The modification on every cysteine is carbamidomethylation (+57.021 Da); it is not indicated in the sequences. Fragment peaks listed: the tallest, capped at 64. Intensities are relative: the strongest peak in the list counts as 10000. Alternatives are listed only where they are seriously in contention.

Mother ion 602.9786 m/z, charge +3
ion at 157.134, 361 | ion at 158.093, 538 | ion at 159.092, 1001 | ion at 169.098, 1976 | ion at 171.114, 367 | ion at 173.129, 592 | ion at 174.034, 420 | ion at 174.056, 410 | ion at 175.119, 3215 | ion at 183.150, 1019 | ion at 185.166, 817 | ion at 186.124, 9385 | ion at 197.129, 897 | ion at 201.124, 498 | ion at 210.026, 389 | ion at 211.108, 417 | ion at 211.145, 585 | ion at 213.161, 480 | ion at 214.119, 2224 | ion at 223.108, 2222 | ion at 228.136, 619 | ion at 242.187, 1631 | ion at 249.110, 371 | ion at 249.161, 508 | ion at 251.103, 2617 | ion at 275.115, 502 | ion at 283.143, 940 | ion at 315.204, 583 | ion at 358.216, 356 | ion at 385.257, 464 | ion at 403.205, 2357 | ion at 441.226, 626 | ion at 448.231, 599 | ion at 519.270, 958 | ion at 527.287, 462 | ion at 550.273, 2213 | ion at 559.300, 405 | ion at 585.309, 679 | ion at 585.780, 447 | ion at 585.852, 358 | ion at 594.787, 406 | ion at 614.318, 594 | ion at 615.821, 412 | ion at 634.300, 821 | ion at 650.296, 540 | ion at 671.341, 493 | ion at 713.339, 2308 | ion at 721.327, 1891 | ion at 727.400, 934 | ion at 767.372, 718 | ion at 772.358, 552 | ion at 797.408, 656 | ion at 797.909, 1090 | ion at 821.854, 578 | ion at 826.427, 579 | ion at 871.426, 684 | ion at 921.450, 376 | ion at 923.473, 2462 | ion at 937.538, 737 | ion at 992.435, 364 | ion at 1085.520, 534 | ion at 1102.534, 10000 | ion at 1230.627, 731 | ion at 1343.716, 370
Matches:
* NVSYLKYP[+15.9949]IYFGGNR, probability 0.40
Fragment assignments: 158.093 = y1-17; 175.119 = y1; 186.124 = a2; 214.119 = b2; 223.108 = internal SY-28; 242.187 = internal LK; 251.103 = internal SY; 283.143 = b3-18; 403.205 = y4; 550.273 = y5; 615.821 = y10^2+; 713.339 = y6; 797.408 = y13^2+; 797.909 = y13^2+ isotope; 826.427 = y7; 1102.534 = y9; 1230.627 = y10; 1343.716 = y11

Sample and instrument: Sample organism: Chlamydomonas reinhardtii. The enzyme used for digestion was trypsin. Instrument of acquisition: Orbitrap Exploris 480.